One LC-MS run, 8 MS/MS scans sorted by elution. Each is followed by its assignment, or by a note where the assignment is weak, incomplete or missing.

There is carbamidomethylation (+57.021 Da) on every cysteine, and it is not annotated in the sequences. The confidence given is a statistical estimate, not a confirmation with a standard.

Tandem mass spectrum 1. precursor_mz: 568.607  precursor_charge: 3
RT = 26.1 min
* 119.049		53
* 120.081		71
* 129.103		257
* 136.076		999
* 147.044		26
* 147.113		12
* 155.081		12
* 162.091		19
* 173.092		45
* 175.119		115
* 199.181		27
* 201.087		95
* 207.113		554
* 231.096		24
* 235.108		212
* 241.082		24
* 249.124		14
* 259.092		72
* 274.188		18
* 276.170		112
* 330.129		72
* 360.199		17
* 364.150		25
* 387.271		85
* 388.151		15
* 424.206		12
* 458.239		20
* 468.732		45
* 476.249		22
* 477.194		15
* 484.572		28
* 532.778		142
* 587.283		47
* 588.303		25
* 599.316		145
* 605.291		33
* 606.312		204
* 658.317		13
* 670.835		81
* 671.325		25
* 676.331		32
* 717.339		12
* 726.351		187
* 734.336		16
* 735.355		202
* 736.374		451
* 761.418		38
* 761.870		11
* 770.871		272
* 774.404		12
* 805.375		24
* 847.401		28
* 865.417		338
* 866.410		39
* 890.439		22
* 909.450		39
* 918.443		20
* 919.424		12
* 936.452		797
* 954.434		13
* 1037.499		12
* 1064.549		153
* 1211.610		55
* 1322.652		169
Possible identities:
1) YAEEFKAEHD(-h2o)DLVR [45%]
2) YAEEFKAEHDD(-h2o)LVR [45%]
The doubt is over which residue is modified.
From protein: Transketolase (SMACR_04018, A0A8S8ZPE7) | Residues: 320-333 | Precursor neutral mass: 1702.799 Da
Peak assignments (top candidate): 136.08 immonium Y, 936.45 y8, 207.11 a2, 736.37 y6, 865.42 y7, 770.87 y13++, 235.11 b2, 606.31 y10++, 735.36 y12++, 726.35 y12-H2O++, 1322.65 y11-H2O, 1064.55 y9, 599.32 y5, 532.78 y9++, 175.12 y1, 276.17 internal FK, 201.09 internal AE, 387.27 y3, 670.84 y11++, 330.13 internal AEE, 259.09 internal EE, 120.08 immonium F, 1211.61 y10, 468.73 y8++, 173.09 internal AE-CO, 847.40 y7-H2O, 364.15 b3, 231.10 internal EE-CO, 241.08 internal EE-H2O, 476.25 internal EFKA, 918.44 y8-H2O, 274.19 y2, 424.21 y7-H2O++, 919.42 y8-NH3, 761.87 y13-H2O++

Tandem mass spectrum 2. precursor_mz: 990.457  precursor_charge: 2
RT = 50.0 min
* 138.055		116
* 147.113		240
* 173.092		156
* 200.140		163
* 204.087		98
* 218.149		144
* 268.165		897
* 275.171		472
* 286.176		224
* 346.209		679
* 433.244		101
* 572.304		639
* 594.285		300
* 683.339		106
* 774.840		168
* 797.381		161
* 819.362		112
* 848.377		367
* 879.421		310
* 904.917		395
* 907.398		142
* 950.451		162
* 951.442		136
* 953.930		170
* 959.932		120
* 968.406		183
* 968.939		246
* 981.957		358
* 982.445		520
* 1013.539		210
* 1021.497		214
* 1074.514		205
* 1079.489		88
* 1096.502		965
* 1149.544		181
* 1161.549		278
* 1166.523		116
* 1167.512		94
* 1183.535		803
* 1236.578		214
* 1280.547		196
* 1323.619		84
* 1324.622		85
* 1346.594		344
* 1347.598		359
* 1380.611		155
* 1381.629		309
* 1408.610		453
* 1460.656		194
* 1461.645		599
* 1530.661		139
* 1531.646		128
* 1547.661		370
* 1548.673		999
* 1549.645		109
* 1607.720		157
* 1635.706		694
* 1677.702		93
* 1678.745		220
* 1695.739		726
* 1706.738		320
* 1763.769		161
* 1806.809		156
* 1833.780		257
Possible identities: no peptide assigned
Precursor neutral mass: 1978.899 Da

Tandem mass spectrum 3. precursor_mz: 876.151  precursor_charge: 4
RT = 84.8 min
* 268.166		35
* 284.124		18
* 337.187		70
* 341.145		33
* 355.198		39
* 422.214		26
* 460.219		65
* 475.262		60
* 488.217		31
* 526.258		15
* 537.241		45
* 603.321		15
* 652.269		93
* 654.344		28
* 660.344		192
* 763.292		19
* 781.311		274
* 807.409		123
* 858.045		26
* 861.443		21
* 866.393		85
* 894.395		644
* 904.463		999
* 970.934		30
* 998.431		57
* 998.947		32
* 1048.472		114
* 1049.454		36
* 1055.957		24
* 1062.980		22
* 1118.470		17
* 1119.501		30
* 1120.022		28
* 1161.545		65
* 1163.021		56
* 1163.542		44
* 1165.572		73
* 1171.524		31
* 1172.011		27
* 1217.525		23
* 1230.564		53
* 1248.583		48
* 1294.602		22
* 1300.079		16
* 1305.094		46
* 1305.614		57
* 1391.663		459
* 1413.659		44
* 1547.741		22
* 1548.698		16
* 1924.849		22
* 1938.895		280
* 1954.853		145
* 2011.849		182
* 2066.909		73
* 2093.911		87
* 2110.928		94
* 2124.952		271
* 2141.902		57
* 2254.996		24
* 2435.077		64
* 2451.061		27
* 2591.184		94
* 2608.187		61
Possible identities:
1) HGNIDDEIPGLSLGEPEEAVPEGGFPFGQGATAR with a calcium ion in place of two protons (+37.947 Da); the site is not settled [90%]
From protein: Glc8 protein (SMACR_07952, A0A8S8ZSQ0) | Residues: 188-221 | Precursor neutral mass: 3500.575 Da
Peak assignments: 904.46 y9, 894.40 b8, 1391.66 y14, 781.31 b7, 660.34 y7, 2011.85 b19, 1954.85 y19, 807.41 y8, 1048.47 b10, 2591.18 y26-NH3, 2110.93 b20, 652.27 b6, 2093.91 b20-NH3, 1165.57 y12, 1161.55 b11, 2608.19 y26, 475.26 y5, 1230.56 b12-H2O, 1248.58 b12, 537.24 b5, 355.20 internal PGLS, 268.17 internal IPG, 341.15 internal PEGG, 488.22 internal PEGGF, 2451.06 b24, 422.21 b4, 1055.96 b20++, 1217.53 b24-NH3++, 1547.74 b15, 1294.60 y13, 763.29 b7-H2O, 284.12 internal GEP, 603.32 y6

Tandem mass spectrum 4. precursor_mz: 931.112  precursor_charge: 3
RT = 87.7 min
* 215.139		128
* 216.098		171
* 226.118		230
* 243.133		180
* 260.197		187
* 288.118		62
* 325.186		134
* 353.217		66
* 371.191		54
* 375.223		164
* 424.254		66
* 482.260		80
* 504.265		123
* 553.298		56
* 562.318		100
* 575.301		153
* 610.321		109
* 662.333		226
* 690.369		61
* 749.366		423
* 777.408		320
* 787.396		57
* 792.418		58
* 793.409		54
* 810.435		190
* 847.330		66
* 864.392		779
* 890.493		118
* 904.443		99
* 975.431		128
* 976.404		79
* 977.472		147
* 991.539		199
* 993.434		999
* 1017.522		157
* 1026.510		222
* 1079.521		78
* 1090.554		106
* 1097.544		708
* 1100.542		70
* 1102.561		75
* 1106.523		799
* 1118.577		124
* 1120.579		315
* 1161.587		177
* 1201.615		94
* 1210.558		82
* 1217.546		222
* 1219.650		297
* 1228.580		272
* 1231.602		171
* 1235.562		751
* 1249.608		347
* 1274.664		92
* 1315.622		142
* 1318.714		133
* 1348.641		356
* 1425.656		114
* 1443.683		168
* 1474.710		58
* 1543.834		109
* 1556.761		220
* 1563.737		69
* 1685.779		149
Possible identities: no confident match
Precursor neutral mass: 2790.314 Da

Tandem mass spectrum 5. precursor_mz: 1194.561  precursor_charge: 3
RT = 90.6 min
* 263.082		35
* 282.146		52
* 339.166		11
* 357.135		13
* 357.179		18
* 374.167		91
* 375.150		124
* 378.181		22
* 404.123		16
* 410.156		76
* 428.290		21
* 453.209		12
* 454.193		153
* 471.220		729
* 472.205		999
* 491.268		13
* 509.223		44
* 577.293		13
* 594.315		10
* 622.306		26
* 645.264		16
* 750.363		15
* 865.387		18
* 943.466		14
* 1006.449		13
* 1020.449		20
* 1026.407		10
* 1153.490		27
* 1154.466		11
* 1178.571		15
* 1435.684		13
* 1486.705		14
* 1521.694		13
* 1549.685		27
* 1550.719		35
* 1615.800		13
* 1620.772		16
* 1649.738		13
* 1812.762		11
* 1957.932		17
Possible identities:
1) MMFVLQDCQPLVVGGQEYKEDLGTN(deam)SGLPPSGN [60%]
2) MMFVLQDCQPLVVGGQEYKEDLGTNSGLPPSGN(deam) [10%]
3) anything else [30%]
The doubt is over which residue is modified.
Precursor neutral mass: 3580.661 Da
Peak assignments (top candidate): 471.22 y5, 454.19 y5-NH3, 374.17 y4, 410.16 b3, 282.15 internal PPS, 509.22 b4, 1153.49 b9, 622.31 b5, 378.18 internal MFV, 865.39 b7, 404.12 internal QDC, 750.36 b6, 1486.71 y15, 1649.74 y16, 357.14 y4-NH3, 491.27 internal MFVL, 453.21 y5-H2O, 339.17 internal PPSG, 594.32 a5

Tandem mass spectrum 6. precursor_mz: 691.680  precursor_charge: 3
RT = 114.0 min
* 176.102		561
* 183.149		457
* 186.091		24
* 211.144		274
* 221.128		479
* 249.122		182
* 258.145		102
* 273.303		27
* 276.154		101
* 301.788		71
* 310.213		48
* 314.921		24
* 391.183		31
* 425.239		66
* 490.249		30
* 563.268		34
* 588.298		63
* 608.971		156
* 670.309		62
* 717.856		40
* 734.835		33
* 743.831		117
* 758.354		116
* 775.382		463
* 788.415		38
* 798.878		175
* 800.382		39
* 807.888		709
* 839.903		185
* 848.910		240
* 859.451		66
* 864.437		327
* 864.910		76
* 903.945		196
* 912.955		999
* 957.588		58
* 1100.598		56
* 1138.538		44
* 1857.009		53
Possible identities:
1) FTPIVDYVAAVAGQLVDEK with a calcium ion in place of two protons (+37.947 Da); the site is not settled [90%]
From protein: Elongation factor 3 (SMACR_03040, A0A8S8ZNZ7) | Residues: 365-383 | Precursor neutral mass: 2072.018 Da
Peak assignments: 912.96 y17++, 807.89 y15++, 221.13 a2, 183.15 internal PI-CO, 864.44 y16++, 211.14 internal PI, 903.95 y17-H2O++, 249.12 b2, 798.88 y15-H2O++, 608.97 y17+++, 758.35 y14++, 258.15 y2-H2O, 276.15 y2, 859.45 y8, 1100.60 y11, 310.21 internal PIV, 788.42 y7, 391.18 y3, 490.25 y4

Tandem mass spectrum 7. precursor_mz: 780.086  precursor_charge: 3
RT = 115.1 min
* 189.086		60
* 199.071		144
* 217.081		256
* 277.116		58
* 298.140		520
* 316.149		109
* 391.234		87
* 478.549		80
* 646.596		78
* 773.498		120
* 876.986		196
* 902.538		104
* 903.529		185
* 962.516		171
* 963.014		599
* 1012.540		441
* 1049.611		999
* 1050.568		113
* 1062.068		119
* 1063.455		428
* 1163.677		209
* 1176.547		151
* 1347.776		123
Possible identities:
1) DTVVGDGTPQALIFELLRPFK, carrying a sodium ion in place of a proton (+21.982 Da) at an undetermined site [40%]
2) anything else [60%]
Precursor neutral mass: 2337.236 Da
Peak assignments: 1049.61 y8, 298.14 b3-H2O, 1063.46 b11, 217.08 b2, 962.52 y17++, 1176.55 b12, 199.07 b2-H2O, 773.50 y6, 316.15 b3, 902.54 y7, 391.23 y3, 189.09 a2, 277.12 internal FE

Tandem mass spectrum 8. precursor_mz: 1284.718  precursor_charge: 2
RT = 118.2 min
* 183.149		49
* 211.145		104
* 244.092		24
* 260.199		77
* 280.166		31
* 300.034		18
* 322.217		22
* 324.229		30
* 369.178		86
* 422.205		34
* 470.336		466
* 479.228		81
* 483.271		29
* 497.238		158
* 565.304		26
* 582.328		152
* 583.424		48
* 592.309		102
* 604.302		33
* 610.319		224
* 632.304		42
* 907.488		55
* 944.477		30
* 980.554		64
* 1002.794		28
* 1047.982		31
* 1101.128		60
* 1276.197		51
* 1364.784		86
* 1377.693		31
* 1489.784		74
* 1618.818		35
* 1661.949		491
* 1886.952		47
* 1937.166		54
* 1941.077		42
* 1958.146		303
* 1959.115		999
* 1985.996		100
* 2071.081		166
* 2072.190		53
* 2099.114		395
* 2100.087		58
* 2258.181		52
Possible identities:
1) GPVDGAIPSIPSIPISYAEVLPILK + a sodium ion in place of a proton (+21.982 Da) (site open) [40%]
2) anything else [60%]
Precursor neutral mass: 2567.421 Da
Peak assignments: 1959.12 y18, 1661.95 y15, 470.34 y4, 2099.11 b21, 610.32 b7, 497.24 b6, 582.33 a7, 211.15 internal IP, 592.31 b7-H2O, 1986.00 b20, 369.18 b4, 1364.78 y12, 479.23 b6-H2O, 260.20 y2, 907.49 b10, 2072.19 y19, 1276.20 p-NH3++, 183.15 internal IP-CO, 583.42 y5, 1886.95 b19, 1941.08 y18-H2O, 324.23 internal IPI, 244.09 internal DGA

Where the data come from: Sample source (organism): Sordaria macrospora. Sample conditions: strain: R19027 (wild type); genotype: wild type; genome: PRJNA391581; material: mycelium; time: 7 days; medium: BMM liquid medium; method: trypsin digestion, pH 8. The proteins were cleaved with trypsin.